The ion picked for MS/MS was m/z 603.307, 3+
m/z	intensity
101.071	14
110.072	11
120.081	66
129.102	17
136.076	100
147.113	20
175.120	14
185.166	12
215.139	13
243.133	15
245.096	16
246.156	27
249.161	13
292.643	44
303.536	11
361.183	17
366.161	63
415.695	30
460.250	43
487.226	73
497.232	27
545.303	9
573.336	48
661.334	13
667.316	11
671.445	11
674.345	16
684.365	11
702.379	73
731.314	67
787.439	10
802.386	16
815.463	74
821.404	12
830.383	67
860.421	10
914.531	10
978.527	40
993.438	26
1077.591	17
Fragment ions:
  136.076 immonium Y
  215.139 int LE-CO
  243.133 int LE
  245.096 int PM(ox)
  246.156 y2
  292.643 b6++
  361.183 y3
  366.161 b7++
  415.695 b8++
  460.250 y4
  487.226 b5
  497.232 b9++
  573.336 y5
  667.316 b7-CH4SO
  684.365 y6-H2O
  702.379 y6
  731.314 b7
  802.386 a8
  815.463 y7
  830.383 b8
  978.527 y8
  993.438 b9
  1077.591 y9
Best match: RGDSAPM(ox)VYLELVDRA (confidence 99%)
PTMs: oxidation on M7 | Formula: C77H126N22O26S | Stretches of unproven order: R1-A5, R15-A16

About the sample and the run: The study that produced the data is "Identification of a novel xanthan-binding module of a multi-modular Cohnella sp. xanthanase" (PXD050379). Material from Cohnella sp. was analysed. Experimental condition: strain: 56 VKM B-36720; genome: JAZDQE000000000; material: culture supernatant (secretome); extract: in-gel tryptic digest. Peptides were produced with trypsin as the protease. Instrument and fragmentation method: Q Exactive HF, HCD.